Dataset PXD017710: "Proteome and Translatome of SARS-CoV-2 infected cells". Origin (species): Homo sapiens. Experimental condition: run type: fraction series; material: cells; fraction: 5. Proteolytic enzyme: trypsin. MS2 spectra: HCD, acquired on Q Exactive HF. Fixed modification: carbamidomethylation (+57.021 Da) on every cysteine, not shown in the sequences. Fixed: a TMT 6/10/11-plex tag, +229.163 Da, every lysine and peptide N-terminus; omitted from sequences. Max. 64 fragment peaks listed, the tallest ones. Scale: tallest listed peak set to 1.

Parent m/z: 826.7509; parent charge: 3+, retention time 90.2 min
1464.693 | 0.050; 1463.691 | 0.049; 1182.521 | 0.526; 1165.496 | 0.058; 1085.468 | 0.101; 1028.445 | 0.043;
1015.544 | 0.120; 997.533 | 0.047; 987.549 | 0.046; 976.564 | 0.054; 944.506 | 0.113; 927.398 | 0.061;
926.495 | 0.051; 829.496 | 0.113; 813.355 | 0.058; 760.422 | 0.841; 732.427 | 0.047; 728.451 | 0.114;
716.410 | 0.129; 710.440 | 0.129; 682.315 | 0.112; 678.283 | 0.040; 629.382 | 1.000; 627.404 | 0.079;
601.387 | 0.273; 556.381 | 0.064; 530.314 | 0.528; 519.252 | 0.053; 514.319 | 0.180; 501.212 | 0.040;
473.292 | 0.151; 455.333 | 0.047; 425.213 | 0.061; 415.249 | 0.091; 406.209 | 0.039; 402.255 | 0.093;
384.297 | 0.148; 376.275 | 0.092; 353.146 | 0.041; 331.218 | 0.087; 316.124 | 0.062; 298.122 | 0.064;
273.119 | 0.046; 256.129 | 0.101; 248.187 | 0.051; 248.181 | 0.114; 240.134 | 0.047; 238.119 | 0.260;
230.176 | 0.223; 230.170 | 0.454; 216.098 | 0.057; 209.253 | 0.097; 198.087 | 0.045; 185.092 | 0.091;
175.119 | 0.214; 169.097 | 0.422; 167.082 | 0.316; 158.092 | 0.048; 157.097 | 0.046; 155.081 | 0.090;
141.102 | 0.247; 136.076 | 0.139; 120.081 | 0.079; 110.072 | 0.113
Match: TAAGVMPSAPAIPGTNMYNTER
Confidence in the match: secure
Other candidates: none
PTMs: only the fixed ones; Formula: C103[13C]4H173N28[15N]O34S2; Error: +2.5 ppm; Bond coverage: 16 of 21; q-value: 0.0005; Species: Homo sapiens; Neutral mass: 2477.231 Da; Order not shown by the fragments: P7-S8, P10-I12, N19-E21
Identified fragments: Y immonium = 136.076 | int. AP-CO = 141.102 | int. PG = 155.081 | int. GV = 157.097 | y1-NH3 = 158.092 | int. PS-H2O = 167.082 | int. AP = 169.097 | y1 = 175.119 | int. PS = 185.092 | int. TN-H2O = 198.087 | int. TN = 216.098 | cleaved tag = 230.170 | int. PSA-H2O = 238.119 | int. APA = 240.134 | int. PSA = 256.129 | int. GTN = 273.119 | b1 = 331.218 | b2 = 402.255 | b3 = 473.292 | int. PGTNM = 501.212 | y4 = 519.252 | b4 = 530.314 | a5 = 601.387 | b5 = 629.382 | y5 = 682.315 | a6 = 732.427 | b6 = 760.422 | y6 = 813.355 | b8-H2O = 926.495 | y7 = 927.398 | b8 = 944.506 | a9 = 987.549 | b9-H2O = 997.533 | b9 = 1015.544 | y8 = 1028.445 | y9 = 1085.468 | y10-NH3 = 1165.496 | y10 = 1182.521 | y13 = 1463.691 | y13 isotope = 1464.693